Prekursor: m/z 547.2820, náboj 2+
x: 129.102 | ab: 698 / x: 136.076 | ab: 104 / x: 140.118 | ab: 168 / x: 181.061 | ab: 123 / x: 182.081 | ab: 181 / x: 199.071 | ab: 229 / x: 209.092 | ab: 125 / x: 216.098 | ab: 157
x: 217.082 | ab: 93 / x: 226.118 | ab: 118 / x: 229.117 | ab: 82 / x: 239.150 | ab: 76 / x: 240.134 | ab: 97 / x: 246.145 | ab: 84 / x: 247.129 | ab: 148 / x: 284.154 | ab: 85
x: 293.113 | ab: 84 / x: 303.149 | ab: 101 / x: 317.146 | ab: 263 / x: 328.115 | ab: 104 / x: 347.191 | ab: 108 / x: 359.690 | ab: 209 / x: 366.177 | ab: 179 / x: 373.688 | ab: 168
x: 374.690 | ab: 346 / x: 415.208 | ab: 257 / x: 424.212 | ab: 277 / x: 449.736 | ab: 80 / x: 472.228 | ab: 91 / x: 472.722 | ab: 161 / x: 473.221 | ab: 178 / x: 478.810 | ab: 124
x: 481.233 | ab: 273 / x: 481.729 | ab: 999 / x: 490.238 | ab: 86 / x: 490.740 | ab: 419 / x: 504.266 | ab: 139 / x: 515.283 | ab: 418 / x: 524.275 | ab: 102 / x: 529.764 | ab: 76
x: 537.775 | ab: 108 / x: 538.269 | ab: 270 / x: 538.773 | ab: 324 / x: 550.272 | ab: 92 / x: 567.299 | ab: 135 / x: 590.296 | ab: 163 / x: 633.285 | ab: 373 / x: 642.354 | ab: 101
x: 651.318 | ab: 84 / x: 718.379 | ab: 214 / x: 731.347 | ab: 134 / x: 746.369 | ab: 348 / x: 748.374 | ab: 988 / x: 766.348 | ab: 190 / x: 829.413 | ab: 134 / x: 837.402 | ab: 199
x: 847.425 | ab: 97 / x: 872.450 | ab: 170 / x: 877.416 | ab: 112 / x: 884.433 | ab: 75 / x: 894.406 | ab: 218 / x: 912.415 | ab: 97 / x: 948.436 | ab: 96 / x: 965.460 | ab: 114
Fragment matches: y2-H2O+ = 229.117, b2-H2O+ = 239.150, b2-NH3+ = 240.134, y2+ = 247.129, b4-H2O+ = 473.221, b8++ = 481.729, y4+ = 504.266, p-CH4SO++ = 515.283, p-NH3++ = 538.773, b5+ = 590.296, y7+ = 837.402, y8-NH3+ = 948.436, y8+ = 965.460
Top candidate: KQM(ox)SVKEDL
Probability correct: 0.99
Not ruled out: none
Mods: oxidation on M3
Theoretical neutral mass: 1092.5485 Da
Precursor error: +0.9 ppm
Intensity explained: 24%
Backbone bonds with an ion: 5 of 8
From protein: Cytoplasmic dynein 1 heavy chain 1 (DYNC1H1, Q14204)
Residues: 3274-3282
Measured neutral mass: 1092.549 Da
Order not fixed by the main ion series: M3-V5, K6-E7

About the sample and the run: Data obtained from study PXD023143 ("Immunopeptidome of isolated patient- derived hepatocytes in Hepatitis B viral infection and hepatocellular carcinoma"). The sample material stems from Homo sapiens. Sample conditions: extract: HLA-I bound peptides (immunoprecipitation). The peptides went into the measurement without being digested by a protease. Spectra were recorded on Orbitrap Fusion Lumos using HCD fragmentation.